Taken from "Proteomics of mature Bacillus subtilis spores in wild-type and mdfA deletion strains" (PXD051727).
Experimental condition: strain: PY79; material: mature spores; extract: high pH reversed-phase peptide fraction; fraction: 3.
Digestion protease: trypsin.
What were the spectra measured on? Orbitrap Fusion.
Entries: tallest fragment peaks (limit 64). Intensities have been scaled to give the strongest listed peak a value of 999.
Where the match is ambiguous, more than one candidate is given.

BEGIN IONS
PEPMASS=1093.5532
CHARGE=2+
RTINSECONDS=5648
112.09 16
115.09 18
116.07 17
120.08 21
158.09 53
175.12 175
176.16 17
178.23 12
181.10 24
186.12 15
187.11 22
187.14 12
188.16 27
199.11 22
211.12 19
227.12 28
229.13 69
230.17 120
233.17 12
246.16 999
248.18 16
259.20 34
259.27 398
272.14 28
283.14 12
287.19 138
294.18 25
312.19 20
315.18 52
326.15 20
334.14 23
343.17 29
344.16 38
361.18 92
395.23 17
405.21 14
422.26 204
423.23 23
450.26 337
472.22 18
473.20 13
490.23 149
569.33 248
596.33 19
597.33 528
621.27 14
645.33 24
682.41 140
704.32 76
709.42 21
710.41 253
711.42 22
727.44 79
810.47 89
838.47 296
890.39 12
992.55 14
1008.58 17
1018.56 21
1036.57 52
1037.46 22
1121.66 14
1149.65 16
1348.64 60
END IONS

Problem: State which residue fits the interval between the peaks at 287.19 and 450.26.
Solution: The residue mass of tyrosine (Y) is 163.06, which matches the gap of 163.07.

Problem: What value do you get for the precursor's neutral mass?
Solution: The expression (m/z − 1.00728) × 2 evaluates to 2185.092 Da.

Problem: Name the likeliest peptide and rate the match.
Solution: (+229.16)-GYFIQPTIFADVDEN(+0.98)AR, 99%

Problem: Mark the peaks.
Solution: {"imm. R-NH3": 112.09, "imm. F": 120.08, "y(1)-NH3": 158.09, "y(1)": 175.12, "internal PT-H2O": 181.10, "internal PT": 199.11, "y(2)-NH3": 229.13, "intact tag": 230.17, "y(2)": 246.16, "a(1)": 259.20, "b(1)": 287.19, "internal PTI-H2O": 294.18, "internal PTI": 312.19, "internal FAD": 334.14, "y(3)-H2O": 343.17, "y(3)-NH3": 344.16, "y(3)": 361.18, "a(2)": 422.26, "b(2)": 450.26, "y(4)-H2O": 472.22, "y(4)-NH3": 473.20, "y(4)": 490.23, "a(3)": 569.33, "b(3)": 597.33, "internal PTIFAD": 645.33, "a(4)": 682.41, "y(6)": 704.32, "b(4)": 710.41, "a(5)": 810.47, "b(5)": 838.47, "y(8)": 890.39, "a(7)": 1008.58, "b(7)-H2O": 1018.56, "b(7)": 1036.57, "y(9)": 1037.46, "a(8)": 1121.66, "b(8)": 1149.65, "y(12)": 1348.64}

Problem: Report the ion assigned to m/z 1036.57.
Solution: At m/z 1036.57: b(7), corresponding to the first 7 residues (GYFIQPT), charge 1+.

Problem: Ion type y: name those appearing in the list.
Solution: y1, y2, y3, y4, y6, y8, y9 and y12.

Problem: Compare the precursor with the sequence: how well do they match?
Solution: Referenced to the computed m/z of 1093.5520, the error is +1.1 ppm.